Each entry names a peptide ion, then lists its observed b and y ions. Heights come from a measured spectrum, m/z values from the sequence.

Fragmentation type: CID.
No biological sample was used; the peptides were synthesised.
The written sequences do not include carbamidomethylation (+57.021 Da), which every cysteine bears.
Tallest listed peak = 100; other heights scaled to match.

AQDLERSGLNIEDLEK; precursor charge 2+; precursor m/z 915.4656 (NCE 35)
peak 276.155 6 = y2
peak 315.130 4 = b3
peak 389.239 28 = y3
peak 428.214 3 = b4
peak 429.209 2 = b8++
peak 485.751 3 = b9++
peak 487.264 3 = y8++
peak 504.266 30 = y4
peak 542.773 3 = b10++
peak 557.257 5 = b5
peak 599.315 4 = b11++
peak 633.309 23 = y5
peak 637.341 6 = y11++
peak 663.836 2 = b12++
peak 701.862 3 = y12++
peak 713.358 22 = b6
peak 721.350 8 = b13++
peak 746.393 14 = y6
peak 758.404 82 = y13++
peak 777.892 6 = b14++
peak 800.390 14 = b7
peak 815.918 27 = y14++
peak 842.413 15 = b15++
peak 857.411 12 = b8
peak 860.436 21 = y7
peak 970.495 35 = b9
peak 973.520 4 = y8
peak 1030.542 10 = y9
peak 1084.538 34 = b10
peak 1117.573 17 = y10
peak 1197.622 49 = b11
peak 1273.675 14 = y11
peak 1326.665 62 = b12
peak 1402.717 3 = y12
peak 1441.692 100 = b13
peak 1515.801 1 = y13
peak 1554.776 33 = b14
peak 1630.828 3 = y14
peak 1683.818 43 = b15

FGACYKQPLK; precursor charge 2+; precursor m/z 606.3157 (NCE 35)
peak 205.097 15 = b2
peak 260.197 9 = y2
peak 276.134 16 = b3
peak 357.250 100 = y3
peak 436.165 18 = b4
peak 468.752 89 = y7++
peak 476.721 10 = b8++
peak 485.308 37 = y4
peak 504.271 76 = y8++
peak 533.263 89 = b9++
peak 599.228 15 = b5
peak 613.403 27 = y5
peak 727.323 35 = b6
peak 776.466 83 = y6
peak 855.382 87 = b7
peak 936.497 34 = y7
peak 952.435 8 = b8
peak 1007.534 11 = y8
peak 1064.556 6 = y9
peak 1065.519 80 = b9

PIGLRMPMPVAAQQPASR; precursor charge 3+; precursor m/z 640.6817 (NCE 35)
peak 211.144 6 = b2
peak 215.624 4 = y4++
peak 262.151 6 = y2
peak 268.166 9 = b3
peak 333.188 2 = y3
peak 334.699 8 = b6++
peak 343.683 9 = y6++
peak 379.201 6 = y7++
peak 381.250 8 = b4
peak 383.226 6 = b7++
peak 414.720 11 = y8++
peak 430.241 94 = y4
peak 448.746 13 = b8++
peak 464.254 2 = y9++
peak 497.272 32 = b9++
peak 512.780 75 = y10++
peak 537.351 2 = b5
peak 546.806 79 = b10++
peak 558.299 64 = y5
peak 578.301 11 = y11++
peak 582.325 83 = b11++
peak 617.844 47 = b12++
peak 626.827 23 = y12++
peak 668.391 8 = b6
peak 681.873 53 = b13++
peak 686.358 55 = y6
peak 692.347 4 = y13++
peak 745.902 98 = b14++
peak 757.395 40 = y7
peak 765.444 23 = b7
peak 770.398 6 = y14++
peak 794.429 4 = b15++
peak 826.940 8 = y15++
peak 828.432 74 = y8
peak 829.947 40 = b16++
peak 855.451 100 = y16++
peak 873.463 8 = b17++
peak 896.484 64 = b8
peak 911.993 17 = y17++
peak 927.501 9 = y9
peak 1024.553 13 = y10
peak 1092.606 9 = b10
peak 1163.643 13 = b11
peak 1234.680 6 = b12

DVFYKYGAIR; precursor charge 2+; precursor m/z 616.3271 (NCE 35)
peak 175.119 1 = y1
peak 215.103 6 = b2
peak 288.203 2 = y2
peak 354.214 8 = y6++
peak 359.240 3 = y3
peak 362.171 20 = b3
peak 416.262 29 = y4
peak 435.745 13 = y7++
peak 509.279 100 = y8++
peak 525.234 6 = b4
peak 558.814 29 = y9++
peak 579.325 87 = y5
peak 653.329 2 = b5
peak 707.420 65 = y6
peak 816.393 9 = b6
peak 870.483 50 = y7
peak 873.414 2 = b7
peak 944.451 1 = b8
peak 1017.552 19 = y8
peak 1057.535 3 = b9

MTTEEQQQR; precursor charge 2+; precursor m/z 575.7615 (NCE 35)
peak 175.119 27 = y1
peak 233.095 15 = b2
peak 303.178 15 = y2
peak 344.672 3 = y5++
peak 409.194 5 = y6++
peak 431.236 27 = y3
peak 459.717 67 = y7++
peak 463.186 18 = b4
peak 510.241 13 = y8++
peak 559.295 68 = y4
peak 592.228 8 = b5
peak 688.337 35 = y5
peak 720.287 8 = b6
peak 817.380 20 = y6
peak 848.345 12 = b7
peak 918.428 48 = y7
peak 976.404 100 = b8
peak 1019.475 8 = y8

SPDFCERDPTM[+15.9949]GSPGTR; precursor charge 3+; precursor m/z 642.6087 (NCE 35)
peak 185.092 2 = b2
peak 300.119 14 = b3
peak 333.188 1 = y3
peak 361.169 4 = y7++
peak 411.692 1 = y8++
peak 430.241 25 = y4
peak 446.685 2 = b7++
peak 447.187 11 = b4
peak 460.219 24 = y9++
peak 504.198 15 = b8++
peak 517.273 7 = y5
peak 574.294 27 = y6
peak 595.783 25 = y11++
peak 603.248 12 = b10++
peak 607.218 13 = b5
peak 660.304 35 = y12++
peak 676.766 8 = b11++
peak 705.277 3 = b12++
peak 721.330 15 = y7
peak 736.261 4 = b6
peak 740.319 100 = y13++
peak 748.793 8 = b13++
peak 813.854 66 = y14++
peak 822.377 3 = y8
peak 825.830 2 = b15++
peak 871.367 72 = y15++
peak 876.354 2 = b16++
peak 892.362 2 = b7
peak 919.430 12 = y9
peak 1007.389 14 = b8
peak 1034.457 1 = y10
peak 1205.489 2 = b10

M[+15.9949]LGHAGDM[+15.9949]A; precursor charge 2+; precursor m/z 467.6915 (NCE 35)
peak 237.090 4 = y2
peak 261.127 7 = b2
peak 349.650 2 = b7++
peak 352.117 2 = y3
peak 394.174 1 = y8++
peak 409.139 6 = y4
peak 423.168 100 = b8++
peak 455.207 4 = b4
peak 480.176 3 = y5
peak 526.244 3 = b5
peak 583.266 3 = b6
peak 674.256 21 = y7
peak 698.293 9 = b7
peak 787.340 1 = y8

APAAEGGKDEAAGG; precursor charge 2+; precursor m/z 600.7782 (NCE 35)
peak 204.098 6 = y3
peak 240.134 19 = b3
peak 275.135 7 = y4
peak 311.171 23 = b4
peak 324.153 2 = y7++
peak 341.680 3 = b8++
peak 381.175 2 = y9++
peak 399.193 7 = b9++
peak 404.178 3 = y5
peak 440.214 47 = b5
peak 445.696 1 = y10++
peak 463.714 10 = b10++
peak 481.215 6 = y11++
peak 497.235 13 = b6
peak 499.233 43 = b11++
peak 516.733 15 = y12++
peak 519.205 25 = y6
peak 534.751 100 = b12++
peak 554.257 70 = b7
peak 563.262 81 = b13++
peak 565.260 64 = y13++
peak 647.299 7 = y7
peak 682.352 10 = b8
peak 704.321 18 = y8
peak 761.342 78 = y9
peak 797.379 9 = b9
peak 890.385 48 = y10
peak 926.421 46 = b10
peak 961.422 32 = y11
peak 997.458 34 = b11
peak 1032.459 23 = y12
peak 1068.496 16 = b12

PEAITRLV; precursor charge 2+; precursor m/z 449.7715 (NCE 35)
peak 227.103 40 = b2
peak 231.170 2 = y2
peak 298.140 23 = b3
peak 334.690 10 = b6++
peak 387.271 6 = y3
peak 391.232 24 = b7++
peak 411.224 9 = b4
peak 488.319 33 = y4
peak 512.271 1 = b5
peak 601.403 27 = y5
peak 668.373 5 = b6
peak 672.440 100 = y6
peak 781.457 2 = b7
peak 801.483 18 = y7

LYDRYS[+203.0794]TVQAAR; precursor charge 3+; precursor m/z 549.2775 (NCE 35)
peak 175.119 1 = y1
peak 223.130 2 = y4++
peak 246.156 5 = y2
peak 272.664 1 = y5++
peak 277.155 12 = b2
peak 317.193 15 = y3
peak 323.188 4 = y6++
peak 392.182 1 = b3
peak 445.252 61 = y4
peak 501.232 2 = b6++
peak 544.320 4 = y5
peak 601.290 13 = b8++
peak 627.826 6 = y9++
peak 645.368 7 = y6
peak 665.320 8 = b9++
peak 685.339 100 = y10++
peak 711.346 2 = b5
peak 766.871 10 = y11++
peak 1001.457 1 = b6
peak 1201.573 1 = b8

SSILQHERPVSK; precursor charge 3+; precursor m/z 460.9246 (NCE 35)
peak 147.113 4 = y1
peak 175.071 6 = b2
peak 288.155 3 = b3
peak 293.687 1 = y5++
peak 358.208 3 = y6++
peak 401.239 2 = b4
peak 426.738 9 = y7++
peak 430.266 3 = y4
peak 476.254 2 = b8++
peak 490.767 17 = y8++
peak 529.298 2 = b5
peak 547.309 89 = y9++
peak 574.315 2 = b10++
peak 586.367 2 = y5
peak 603.851 100 = y10++
peak 617.831 6 = b11++
peak 647.367 9 = y11++
peak 852.469 2 = y7

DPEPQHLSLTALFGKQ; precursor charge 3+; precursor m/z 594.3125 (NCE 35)
peak 213.087 2 = b2
peak 275.171 2 = y2
peak 296.676 1 = y5++
peak 332.193 13 = y3
peak 342.130 8 = b3
peak 352.654 1 = b6++
peak 382.719 2 = y7++
peak 409.196 3 = b7++
peak 452.712 3 = b8++
peak 479.261 30 = y4
peak 482.777 2 = y9++
peak 509.254 11 = b9++
peak 539.319 2 = y10++
peak 559.777 21 = b10++
peak 567.241 2 = b5
peak 595.296 4 = b11++
peak 607.848 1 = y11++
peak 651.838 29 = b12++
peak 663.382 12 = y6
peak 704.300 4 = b6
peak 720.404 18 = y13++
peak 725.372 20 = b13++
peak 753.883 8 = b14++
peak 764.430 9 = y7
peak 784.925 7 = y14++
peak 817.930 100 = b15++
peak 877.514 3 = y8
peak 904.416 2 = b8
peak 964.546 4 = y9
peak 1017.500 4 = b9
peak 1118.548 2 = b10
peak 1189.585 3 = b11
peak 1302.669 2 = b12